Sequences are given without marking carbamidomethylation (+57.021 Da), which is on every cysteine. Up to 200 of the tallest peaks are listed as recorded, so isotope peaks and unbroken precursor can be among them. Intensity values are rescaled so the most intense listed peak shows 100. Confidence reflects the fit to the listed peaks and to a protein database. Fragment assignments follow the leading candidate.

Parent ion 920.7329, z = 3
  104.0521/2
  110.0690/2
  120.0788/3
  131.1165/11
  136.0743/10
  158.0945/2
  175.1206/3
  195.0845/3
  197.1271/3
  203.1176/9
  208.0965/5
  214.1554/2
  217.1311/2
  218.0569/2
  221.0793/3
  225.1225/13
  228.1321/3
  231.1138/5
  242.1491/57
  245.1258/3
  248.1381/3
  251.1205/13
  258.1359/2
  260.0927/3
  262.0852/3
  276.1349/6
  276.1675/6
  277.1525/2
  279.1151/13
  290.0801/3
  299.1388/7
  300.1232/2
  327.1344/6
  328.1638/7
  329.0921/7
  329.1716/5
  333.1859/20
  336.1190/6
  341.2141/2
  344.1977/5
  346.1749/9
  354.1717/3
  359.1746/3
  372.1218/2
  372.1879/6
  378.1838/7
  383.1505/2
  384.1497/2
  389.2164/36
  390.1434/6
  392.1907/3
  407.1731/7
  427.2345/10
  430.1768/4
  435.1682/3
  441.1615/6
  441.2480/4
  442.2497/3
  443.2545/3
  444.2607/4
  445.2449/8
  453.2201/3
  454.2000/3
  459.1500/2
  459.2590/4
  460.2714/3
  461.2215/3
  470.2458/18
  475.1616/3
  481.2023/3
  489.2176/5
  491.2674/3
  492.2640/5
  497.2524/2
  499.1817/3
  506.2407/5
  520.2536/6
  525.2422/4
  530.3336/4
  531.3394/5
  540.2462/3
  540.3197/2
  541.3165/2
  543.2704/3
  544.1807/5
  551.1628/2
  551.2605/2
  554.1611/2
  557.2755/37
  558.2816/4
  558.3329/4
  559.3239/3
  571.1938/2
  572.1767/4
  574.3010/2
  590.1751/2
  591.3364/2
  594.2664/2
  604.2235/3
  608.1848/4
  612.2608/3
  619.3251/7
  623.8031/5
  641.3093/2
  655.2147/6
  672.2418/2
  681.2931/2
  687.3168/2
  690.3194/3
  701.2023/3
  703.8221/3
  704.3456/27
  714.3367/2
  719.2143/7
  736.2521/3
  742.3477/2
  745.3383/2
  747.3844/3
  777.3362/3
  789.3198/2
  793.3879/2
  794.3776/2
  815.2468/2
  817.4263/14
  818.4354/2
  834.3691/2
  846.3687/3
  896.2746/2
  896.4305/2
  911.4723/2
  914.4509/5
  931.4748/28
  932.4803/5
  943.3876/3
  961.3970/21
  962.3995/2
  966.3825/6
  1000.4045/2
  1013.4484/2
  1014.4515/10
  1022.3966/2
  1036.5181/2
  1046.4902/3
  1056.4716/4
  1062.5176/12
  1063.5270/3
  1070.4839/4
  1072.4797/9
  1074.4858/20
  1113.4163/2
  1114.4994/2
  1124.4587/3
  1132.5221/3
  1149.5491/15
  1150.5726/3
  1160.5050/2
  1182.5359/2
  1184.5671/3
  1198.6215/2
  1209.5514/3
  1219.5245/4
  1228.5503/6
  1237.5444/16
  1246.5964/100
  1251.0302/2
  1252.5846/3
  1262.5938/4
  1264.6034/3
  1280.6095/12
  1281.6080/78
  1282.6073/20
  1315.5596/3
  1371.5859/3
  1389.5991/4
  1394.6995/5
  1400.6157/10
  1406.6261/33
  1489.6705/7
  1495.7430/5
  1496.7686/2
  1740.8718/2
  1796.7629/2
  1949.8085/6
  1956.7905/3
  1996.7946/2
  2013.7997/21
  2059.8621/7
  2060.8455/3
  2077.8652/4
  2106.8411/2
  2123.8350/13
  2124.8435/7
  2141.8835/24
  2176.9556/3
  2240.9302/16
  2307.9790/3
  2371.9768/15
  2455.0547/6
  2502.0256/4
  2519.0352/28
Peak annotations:
- y1 +R, 175.12
- y2 +T, 276.17
- y3 +G, 333.19
- y4 +H, 470.25
- y5 +S, 557.28
- y6 +F, 704.35
- y7 +L, 817.43
- y8 +N, 931.47
- y9 +M, 1062.52
- y10 +S, 1149.55
- y11 +P, 1246.60
- y11++, 623.80
- y12 +C, 1406.63
- y12++, 703.82
- y13++ +M[Oxidation], 777.34
- y14++ +N, 834.37
- y15 +E, 1796.76
- y16 +C, 1956.79
- y17 +G, 2013.80
- y18 +Q, 2141.88
- y19 +V, 2240.93
- y20 +M, 2371.98
- y21 +F, 2519.04
- b2 +LQ, 242.15
- b3 +F, 389.22
- b4 +M, 520.25
- b5 +V, 619.33
- b6 +Q, 747.38
- y1-NH3, 158.09
- y4-NH3, 453.22
- y5-NH3, 540.25
- y6-NH3, 687.32
- y8-NH3, 914.45
- y10-NH3, 1132.52
- y12-NH3, 1389.60
- y13-CH4SO, 1489.67
- y13-CH4SO++, 745.34
- y17-CH4SO, 1949.81
- y17-NH3, 1996.79
- y18-CH4SO, 2077.87
- y18-H2O, 2123.84
- y20-CH4SO, 2307.98
- y21-NH3, 2502.03
- y21-H2O++, 1251.03
- b2-NH3, 225.12
- b3-NH3, 372.19
- a2, 214.16
- a4, 492.26
- int GC, 218.06
- int VQ, 228.13
- int MV, 231.11
- int QF-CO, 248.14
- int FM-CO, 251.12
- int NM[Oxidation], 262.09
- int QF, 276.13
- int FM, 279.12
- int CE, 290.08
- int MVQ, 359.17
- int FMV, 378.18
- int QFM, 407.17
- int PSMN, 430.18
- int QGCE, 475.16
- int QFMV, 506.24
- imm M, 104.05
- imm H, 110.07
- imm F, 120.08
- y5 iso1, 558.28
- y7 iso1, 818.44
- y8 iso1, 932.48
- y9 iso1, 1063.53
- y18-H2O iso1, 2124.84
Peptide matches:
1. LQFMVQGCENM[Oxidation]CPSMNLFSHGTR | 99%
Mods: oxidation on M11
Formula: C114H178N34O36S5
Mass error: +0.8 ppm
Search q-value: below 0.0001
Source protein: Acrosomal vesicle protein 1 (ACRV1, D3K5J6)
Location: 235-257
Organism: Sus scrofa
Precursor neutral mass: 2759.177 Da
Residues the ladder does not order: L1-Q2

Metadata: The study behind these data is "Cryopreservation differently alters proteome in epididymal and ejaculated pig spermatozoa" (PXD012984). The sample derives from Sus scrofa domesticus. Sample details: material: spermatozoa. Proteins were subjected to digestion with trypsin. The instrument in this experiment was TripleTOF 5600.